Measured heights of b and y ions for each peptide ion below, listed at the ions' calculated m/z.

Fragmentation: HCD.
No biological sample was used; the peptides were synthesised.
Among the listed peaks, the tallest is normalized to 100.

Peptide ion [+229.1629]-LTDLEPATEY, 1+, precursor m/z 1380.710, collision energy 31
343.254 11 b1
412.171 1 y3
444.302 7 b2
559.329 74 b3
580.261 9 y5
672.413 35 b4
801.456 100 b5
898.508 8 b6
969.545 10 b7
1070.593 5 b8
1199.636 7 b9

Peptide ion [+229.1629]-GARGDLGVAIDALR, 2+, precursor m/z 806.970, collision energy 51
175.119 100 y1
287.192 17 b1
288.203 7 y2
358.229 10 b2
359.240 51 y3
428.746 19 b7++
464.285 27 y9++
474.267 4 y4
478.280 11 b8++
513.798 5 b9++
514.330 5 b3
571.351 4 b4
587.351 2 y5
627.854 2 b11++
686.378 18 b5
814.478 4 y8
856.484 10 b7
927.562 16 y9
955.552 4 b8
1026.589 5 b9
1254.700 3 b11

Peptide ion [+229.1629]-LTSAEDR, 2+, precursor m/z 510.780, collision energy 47
175.119 100 y1
290.146 36 y2
343.254 16 b1
444.302 13 b2
531.334 18 b3
602.371 12 b4
678.305 7 y6
731.414 3 b5
846.441 4 b6

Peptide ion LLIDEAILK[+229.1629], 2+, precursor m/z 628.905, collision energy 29
227.175 56 b2
340.259 5 b3
376.276 54 y1
489.360 100 y2
584.329 5 b5
602.444 57 y3
655.366 30 b6
673.481 48 y4
802.524 17 y5
917.551 43 y6
1030.635 22 y7

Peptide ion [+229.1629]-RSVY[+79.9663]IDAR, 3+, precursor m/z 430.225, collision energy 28
175.119 4 y1
193.639 2 b1++
237.155 2 b2++
246.156 52 y2
286.690 3 b3++
361.183 2 y3
408.204 5 b4++
464.746 2 b5++
474.267 2 y4
522.260 100 b6++
557.778 3 b7++
717.297 3 y5

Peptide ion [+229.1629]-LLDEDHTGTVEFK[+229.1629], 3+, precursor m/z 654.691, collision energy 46
343.254 32 b1
376.276 29 y1
456.338 16 b2
476.750 12 b6++
523.344 30 y2
527.274 3 b7++
555.785 3 b8++
571.365 59 b3
652.387 22 y3
700.408 21 b4
751.455 8 y4
815.435 100 b5
852.503 3 y5
909.524 8 y6
952.494 2 b6
1010.572 2 y7

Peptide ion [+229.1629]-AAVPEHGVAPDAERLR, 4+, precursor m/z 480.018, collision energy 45
175.119 21 y1
222.656 5 y3++
288.203 9 y2
301.207 39 b1
322.696 34 y5++
372.244 100 b2
380.209 2 y6++
417.737 8 b6++
428.735 14 y7++
446.248 9 b7++
464.254 9 y8++
471.313 83 b3
495.782 1 b8++
513.788 2 y9++
542.299 9 y10++
568.366 2 b4
610.828 1 y11++
637.341 1 b11++
644.384 6 y5
697.408 20 b5
759.411 2 y6
815.431 2 b14++
856.464 5 y7
927.501 4 y8

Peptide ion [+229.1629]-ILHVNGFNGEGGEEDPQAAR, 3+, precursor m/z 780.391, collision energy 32
175.119 8 y1
246.156 3 y2
271.656 2 y5++
297.202 25 b3++
317.193 5 y3
343.254 9 b1
346.736 8 b4++
403.758 22 b5++
432.269 40 b6++
456.338 26 b2
505.803 10 b7++
542.305 100 y5
562.824 14 b8++
591.335 16 b9++
593.397 41 b3
655.856 9 b10++
657.331 10 y6
684.367 5 b11++
692.466 15 b4
712.878 3 b12++
777.399 3 b13++
786.374 10 y7
806.509 6 b5
863.530 5 b6
899.434 4 b15++
915.417 5 y8
972.438 12 y9
1010.598 4 b7
1029.460 33 y10
1124.641 3 b8
1158.502 6 y11
1215.524 14 y12
1329.567 11 y13
1533.656 2 y15

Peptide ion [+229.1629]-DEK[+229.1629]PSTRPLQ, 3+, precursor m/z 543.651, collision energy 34
147.076 56 y1
260.160 12 y2
345.197 54 b1
357.213 35 y3
416.252 100 b3++
464.779 9 b4++
474.240 30 b2
508.295 28 b5++
513.314 4 y4
558.819 28 b6++
578.356 33 y8++
614.362 28 y5
636.869 11 b7++
642.877 47 y9++
701.394 19 y6
798.447 33 y7
831.498 2 b3

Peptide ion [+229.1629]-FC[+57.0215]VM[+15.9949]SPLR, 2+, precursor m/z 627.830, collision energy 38
175.119 100 y1
288.203 3 y2
377.239 38 b1
385.256 39 y3
472.288 16 y4
636.338 42 b3
783.373 11 b4
870.405 16 b5
878.422 6 y7
1080.542 2 b7

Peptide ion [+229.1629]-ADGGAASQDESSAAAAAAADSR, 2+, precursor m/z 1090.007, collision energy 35
175.119 9 y1
262.151 100 y2
301.207 12 b1
377.178 4 y3
416.234 48 b2
448.215 4 y4
473.256 7 b3
519.252 6 y5
530.277 11 b4
590.289 7 y6
601.314 20 b5
661.326 7 y7
672.351 23 b6
732.363 7 y8
759.383 11 b7
803.401 7 y9
874.438 5 y10
887.442 9 b8
961.470 6 y11
1002.469 30 b9
1048.502 14 y12
1131.512 11 b10
1177.544 32 y13
1218.544 6 b11
1292.571 9 y14
1305.576 5 b12
1376.613 8 b13
1420.630 5 y15
1447.650 9 b14
1507.662 12 y16
1518.687 7 b15
1578.699 8 y17
1589.724 5 b16
1649.736 3 y18
1660.761 4 b17
1706.758 3 y19
1731.798 2 b18
1763.779 22 y20
1802.835 1 b19
1878.806 5 y21
1917.862 10 b20

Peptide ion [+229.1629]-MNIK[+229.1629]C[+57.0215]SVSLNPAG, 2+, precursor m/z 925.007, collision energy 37
147.076 2 y2
244.129 39 y3
358.172 4 y4
361.211 8 b1
475.254 8 b2
588.338 7 b3
596.833 25 b6++
646.367 28 b7++
689.883 75 b8++
746.425 20 b9++
803.446 100 b10++
851.973 6 b11++
887.491 3 b12++
945.596 6 b4
1192.658 5 b6
1291.727 5 b7
1378.759 4 b8
1605.886 3 b10

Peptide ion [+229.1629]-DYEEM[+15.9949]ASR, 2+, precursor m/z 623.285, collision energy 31
175.119 75 y1
262.151 6 y2
333.188 13 y3
345.197 83 b1
480.223 26 y4
508.260 16 b2
609.266 32 y5
637.303 85 b3
766.346 100 b4
901.372 36 y7
913.381 34 b5
984.418 35 b6
1071.450 26 b7

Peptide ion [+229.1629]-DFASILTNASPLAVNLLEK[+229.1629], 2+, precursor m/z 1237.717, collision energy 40
345.197 42 b1
376.276 44 y1
492.266 33 b2
505.318 29 y2
563.303 50 b3
618.402 27 y3
650.335 100 b4
731.486 17 y4
763.419 63 b5
845.529 36 y5
856.511 1 y14++
876.503 53 b6
944.598 20 y6
977.551 21 b7
1015.635 16 y7
1091.593 21 b8
1128.719 3 y8
1162.631 23 b9
1225.772 37 y9
1249.663 20 b10
1312.804 14 y10
1383.841 7 y11
1459.799 4 b12
1497.884 6 y12
1530.837 3 b13
1598.932 9 y13
1629.905 1 b14
1712.016 7 y14
1912.132 1 y16